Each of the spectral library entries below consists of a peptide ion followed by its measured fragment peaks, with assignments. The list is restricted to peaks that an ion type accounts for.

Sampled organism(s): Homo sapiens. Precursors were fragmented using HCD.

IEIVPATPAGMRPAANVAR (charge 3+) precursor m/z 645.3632
141.103 = 4% = int. PA-CO
143.119 = 2% = int. VA-CO
169.098 = 7% = int. PA
171.114 = 2% = int. VA
175.120 = 10% = y1
185.166 = 7% = int. IV-CO
197.130 = 2% = int. VP
213.161 = 3% = int. IV
215.140 = 26% = a2
226.120 = 3% = int. PAG
243.135 = 76% = b2
270.146 = 6% = int. PAT
342.204 = 3% = int. EIV
356.220 = 26% = b3
493.276 = 3% = y9++
521.786 = 2% = y10++
597.318 = 5% = y12-NH3++
605.832 = 8% = y12++
656.353 = 4% = y13++
691.875 = 4% = y14++
692.372 = 4% = y14++ isotope
698.398 = 8% = y7
731.396 = 3% = y15-H2O++
731.890 = 5% = y15-NH3++
740.401 = 92% = y15++
740.901 = 100% = y15++ isotope
789.937 = 11% = y16++
790.437 = 12% = y16++ isotope
846.478 = 12% = y17++
846.978 = 14% = y17++ isotope
1025.547 = 3% = y10-NH3
1193.626 = 5% = y12-NH3
Confidence: almost certain

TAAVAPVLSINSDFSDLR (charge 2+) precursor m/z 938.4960
120.081 = 32% = imm F
143.118 = 19% = int. AV-CO
145.097 = 10% = a2
155.081 = 10% = b2-H2O
169.098 = 13% = int. AP
169.133 = 24% = int. PV-CO
171.113 = 16% = int. AV
173.092 = 48% = b2
173.128 = 8% = int. LS-CO
175.119 = 34% = y1
185.165 = 8% = int. VL-CO
197.128 = 45% = int. PV
201.124 = 26% = int. LS
213.159 = 8% = int. VL
226.118 = 25% = b3-H2O
228.135 = 8% = int. IN
242.150 = 19% = int. AAV
244.129 = 100% = b3
268.166 = 14% = int. VAP
288.203 = 64% = y2
297.156 = 12% = int. SIN-H2O
310.212 = 16% = int. PVL
313.187 = 9% = int. AAVA
315.166 = 50% = int. SIN
315.203 = 24% = a4
325.188 = 18% = b4-H2O
343.198 = 42% = b4
386.240 = 15% = a5
396.225 = 27% = b5-H2O
414.236 = 24% = b5
637.328 = 18% = y5
731.886 = 14% = y13++
767.391 = 9% = y14++
839.388 = 9% = y7
953.431 = 28% = y8
1153.548 = 44% = y10
1266.628 = 22% = y11
1462.751 = 91% = y13
1533.793 = 21% = y14
Confidence: almost certain

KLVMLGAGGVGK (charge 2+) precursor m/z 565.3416
129.103 = 100% = y1-H2O
130.087 = 7% = y1-NH3
147.113 = 12% = y1
185.165 = 2% = int. LV-CO
186.124 = 8% = y2-H2O
203.122 = 2% = int. VM-CO
204.135 = 20% = y2
213.161 = 2% = int. LV
214.192 = 4% = a2
224.177 = 9% = b2-H2O
225.160 = 10% = b2-NH3
231.116 = 2% = int. VM
242.187 = 16% = b2
303.204 = 5% = y3
313.260 = 4% = a3
323.244 = 13% = b3-H2O
324.229 = 4% = b3-NH3
341.255 = 16% = b3
344.201 = 4% = int. LVM
360.227 = 5% = y4
417.247 = 15% = y5
472.297 = 6% = b4
488.281 = 8% = y6
545.306 = 53% = y7
556.834 = 7% = precursor-NH3++
585.380 = 10% = b5
658.390 = 39% = y8
789.431 = 58% = y9
827.480 = 8% = b9
888.498 = 74% = y10
898.563 = 2% = a10
926.554 = 7% = b10
1001.582 = 38% = y11
Confidence: almost certain

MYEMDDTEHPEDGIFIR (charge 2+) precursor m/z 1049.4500
175.119 = 19% = y1
267.116 = 30% = a2
293.112 = 4% = int. YE
295.111 = 12% = b2
424.153 = 19% = b3
435.269 = 8% = y3
605.376 = 39% = y5
720.407 = 10% = y6
837.866 = 7% = y14++
902.388 = 4% = y15++
928.471 = 3% = y8-H2O
946.499 = 100% = y8
1083.552 = 30% = y9
1124.392 = 12% = a9
1152.382 = 20% = b9
1212.594 = 12% = y10
1313.646 = 9% = y11
1314.644 = 9% = y11 isotope
1428.666 = 10% = y12
1543.698 = 13% = y13
1674.744 = 7% = y14
Confidence: almost certain